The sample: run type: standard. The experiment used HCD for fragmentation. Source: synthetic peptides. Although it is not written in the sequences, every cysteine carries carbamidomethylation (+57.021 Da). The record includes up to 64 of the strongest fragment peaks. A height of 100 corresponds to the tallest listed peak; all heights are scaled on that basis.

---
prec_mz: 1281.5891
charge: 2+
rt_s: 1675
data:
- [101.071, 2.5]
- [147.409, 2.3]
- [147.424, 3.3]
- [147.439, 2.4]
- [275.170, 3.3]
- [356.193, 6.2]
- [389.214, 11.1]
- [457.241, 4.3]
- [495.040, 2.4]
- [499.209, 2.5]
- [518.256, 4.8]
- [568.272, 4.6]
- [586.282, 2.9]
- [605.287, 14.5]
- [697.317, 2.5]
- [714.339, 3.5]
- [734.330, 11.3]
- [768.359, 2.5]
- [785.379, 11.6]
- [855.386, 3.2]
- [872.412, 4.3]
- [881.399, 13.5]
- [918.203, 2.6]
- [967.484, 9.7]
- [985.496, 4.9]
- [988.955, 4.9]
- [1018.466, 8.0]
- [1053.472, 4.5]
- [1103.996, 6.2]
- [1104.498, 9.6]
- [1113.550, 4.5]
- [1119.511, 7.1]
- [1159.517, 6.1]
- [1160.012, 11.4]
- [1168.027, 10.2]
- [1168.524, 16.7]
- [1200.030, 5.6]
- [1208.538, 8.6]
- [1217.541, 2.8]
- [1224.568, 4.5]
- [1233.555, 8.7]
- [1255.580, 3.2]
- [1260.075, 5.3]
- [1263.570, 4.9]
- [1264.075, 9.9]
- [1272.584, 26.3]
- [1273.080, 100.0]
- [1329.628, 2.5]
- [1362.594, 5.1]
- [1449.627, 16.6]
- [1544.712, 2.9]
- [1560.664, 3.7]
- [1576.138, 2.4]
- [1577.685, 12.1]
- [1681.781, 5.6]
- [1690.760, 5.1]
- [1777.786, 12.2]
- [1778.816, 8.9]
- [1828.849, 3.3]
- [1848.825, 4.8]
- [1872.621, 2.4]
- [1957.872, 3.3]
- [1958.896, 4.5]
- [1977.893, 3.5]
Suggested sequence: NLQTEQASLQSENTHFESENQK (0.99)
PTMs: none
Elemental formula: C105H164N32O43
Monoisotopic mass: 2561.1630 Da
Precursor mass error: +0.3 ppm
Explained intensity: 88%
Observed mass: 2561.164 Da
Order taken from the database: none
Peak assignments:
- immonium Q, 101.07
- y2, 275.17
- b3, 356.19
- y3, 389.21
- b4, 457.24
- y4, 518.26
- b5-H2O, 568.27
- b5, 586.28
- y5, 605.29
- b6-NH3, 697.32
- b6, 714.34
- y6, 734.33
- b7-NH3, 768.36
- b7, 785.38
- b8-NH3, 855.39
- b8, 872.41
- y7, 881.40
- b9-H2O, 967.48
- b9, 985.50
- y17^2+, 988.96
- y8, 1018.47
- y18^2+, 1053.47
- y19^2+, 1104.00
- y19^2+ 13C, 1104.50
- b10, 1113.55
- y9, 1119.51
- y20-NH3^2+, 1159.52
- y20-NH3^2+ 13C, 1160.01
- y20^2+, 1168.03
- y20^2+ 13C, 1168.52
- b21-NH3^2+, 1200.03
- b21^2+, 1208.54
- y21^2+, 1224.57
- y10, 1233.56
- precursor-H2O^2+, 1272.58
- precursor-NH3^2+, 1273.08
- b12, 1329.63
- y11, 1362.59
- y12, 1449.63
- b14, 1544.71
- y13-NH3, 1560.66
- y13, 1577.69
- b15, 1681.78
- y14, 1690.76
- y15, 1777.79
- b16, 1828.85
- y16, 1848.83
- b17, 1957.87
- y17-H2O, 1958.90